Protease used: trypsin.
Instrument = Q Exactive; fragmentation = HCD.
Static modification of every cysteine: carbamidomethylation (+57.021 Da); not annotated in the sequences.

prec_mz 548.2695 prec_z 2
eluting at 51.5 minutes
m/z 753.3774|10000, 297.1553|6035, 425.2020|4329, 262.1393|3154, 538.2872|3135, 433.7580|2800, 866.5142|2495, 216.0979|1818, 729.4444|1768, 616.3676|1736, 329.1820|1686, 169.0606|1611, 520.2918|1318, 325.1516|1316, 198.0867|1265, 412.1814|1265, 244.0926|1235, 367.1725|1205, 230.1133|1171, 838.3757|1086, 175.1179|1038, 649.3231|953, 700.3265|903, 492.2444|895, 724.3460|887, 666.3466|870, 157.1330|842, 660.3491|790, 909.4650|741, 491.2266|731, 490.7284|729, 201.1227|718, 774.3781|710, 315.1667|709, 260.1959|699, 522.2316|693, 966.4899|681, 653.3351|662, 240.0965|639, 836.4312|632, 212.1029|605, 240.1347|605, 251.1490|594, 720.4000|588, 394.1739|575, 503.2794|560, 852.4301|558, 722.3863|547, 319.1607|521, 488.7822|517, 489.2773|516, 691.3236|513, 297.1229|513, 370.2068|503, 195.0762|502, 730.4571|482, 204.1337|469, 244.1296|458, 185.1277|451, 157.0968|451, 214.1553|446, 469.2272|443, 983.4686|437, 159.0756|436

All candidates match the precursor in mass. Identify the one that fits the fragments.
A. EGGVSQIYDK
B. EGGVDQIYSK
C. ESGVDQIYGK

Answer: A (EGGVSQIYDK). Number of matched b and y ions: 8 for A, 5 for B and 2 for C.

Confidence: confident
Fragment ions:
157.0968  int. GV
159.0756  a2
169.0606  b2-H2O
216.0979  a3
244.0926  b3
244.1296  y2-H2O
262.1393  y2
297.1553  int. VSQ-H2O
315.1667  int. VSQ
325.1516  b4-H2O
329.1820  int. SQI
412.1814  b5-H2O
425.2020  y3
492.2444  int. SQIY
538.2872  y4
649.3231  y5-NH3
666.3466  y5
753.3774  y6
909.4650  y8
966.4899  y9